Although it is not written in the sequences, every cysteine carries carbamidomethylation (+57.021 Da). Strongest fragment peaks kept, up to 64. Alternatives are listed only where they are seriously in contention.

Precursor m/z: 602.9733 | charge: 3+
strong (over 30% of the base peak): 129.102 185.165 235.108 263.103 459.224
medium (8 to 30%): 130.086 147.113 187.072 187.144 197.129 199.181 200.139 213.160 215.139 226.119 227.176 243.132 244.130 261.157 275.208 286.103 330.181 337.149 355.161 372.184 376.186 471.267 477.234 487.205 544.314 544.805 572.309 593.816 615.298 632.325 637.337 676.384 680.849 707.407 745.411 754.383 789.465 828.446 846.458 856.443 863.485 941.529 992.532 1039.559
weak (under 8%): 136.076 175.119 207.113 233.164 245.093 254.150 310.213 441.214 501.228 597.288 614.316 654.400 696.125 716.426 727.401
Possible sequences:
1. EGIFSSFGFQGFIDKK (90%)
Elemental formula: C86H123N19O24 | Protein match: Carboxylic ester hydrolase (PSYICH_LOCUS13984, A0A9P0D9K3) | Protein positions: 298-313 | Neutral mass: 1805.898 Da | Stretches of unproven order: E1-G2, G8-Q10, G11-D14
Fragment assignments: y1-H2O 129.102, y1-NH3 130.086, y1 147.113, b2 187.072, y2 275.208, y10(2+) 593.816, y11(2+) 637.337, y12(2+) 680.849, y6 707.407, y13(2+) 754.383, y9 1039.559

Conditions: Sample species: Psylliodes chrysocephalus. Sample conditions: material: whole body, adult females (pool of 4). Peptides were produced with trypsin as the protease. Instrument: Q Exactive (fragmentation by HCD).